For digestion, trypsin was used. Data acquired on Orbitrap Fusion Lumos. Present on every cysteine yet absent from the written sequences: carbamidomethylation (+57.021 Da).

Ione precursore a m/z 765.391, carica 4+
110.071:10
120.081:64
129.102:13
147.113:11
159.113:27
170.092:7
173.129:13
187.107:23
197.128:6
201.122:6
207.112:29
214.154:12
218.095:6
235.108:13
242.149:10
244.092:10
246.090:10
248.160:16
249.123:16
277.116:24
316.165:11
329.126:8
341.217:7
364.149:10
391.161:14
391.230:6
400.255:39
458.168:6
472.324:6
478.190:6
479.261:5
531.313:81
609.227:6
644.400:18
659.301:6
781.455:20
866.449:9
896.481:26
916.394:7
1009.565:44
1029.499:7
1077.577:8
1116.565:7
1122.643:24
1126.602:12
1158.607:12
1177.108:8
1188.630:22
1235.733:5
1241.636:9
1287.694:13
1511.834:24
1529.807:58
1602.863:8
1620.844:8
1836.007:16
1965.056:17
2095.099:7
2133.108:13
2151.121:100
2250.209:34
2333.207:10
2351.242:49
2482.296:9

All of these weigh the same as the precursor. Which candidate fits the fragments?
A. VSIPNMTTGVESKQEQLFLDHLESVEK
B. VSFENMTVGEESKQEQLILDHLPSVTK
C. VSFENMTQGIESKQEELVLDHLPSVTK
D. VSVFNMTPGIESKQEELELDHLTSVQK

B; VSFENMTVGEESKQEQLILDHLPSVTK. Matched b and y ions stand at 4 for A, 18 for B, 13 for C and 2 for D.

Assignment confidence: secure, 99%
Fragment ions: 147.11 y1, 248.16 y2, 531.31 y5, 644.40 y6, 781.46 y7, 391.23 y7++, 896.48 y8, 1009.57 y9, 1122.64 y10, 1235.73 y11, 1836.01 y16, 1965.06 y17, 2151.12 y19, 2250.21 y20, 2351.24 y21, 2482.30 y22, 1241.64 y22++, 187.11 b2, 129.10 y1-H2O, 2133.11 y19-H2O, 2333.21 y21-H2O, 316.17 b3-H2O, 159.11 a2, 173.13 TV-CO internal, 201.12 TV internal, 207.11 SF-CO internal, 214.15 QL-CO internal, 218.10 NM-CO internal, 235.11 SF internal, 242.15 QL internal, 244.09 EN internal, 246.09 NM internal, 249.12 FE-CO internal, 277.12 FE internal, 364.15 SFE internal, 391.16 FEN internal, 478.19 SFEN internal, 479.26 ILDH internal, 110.07 immonium H, 120.08 immonium F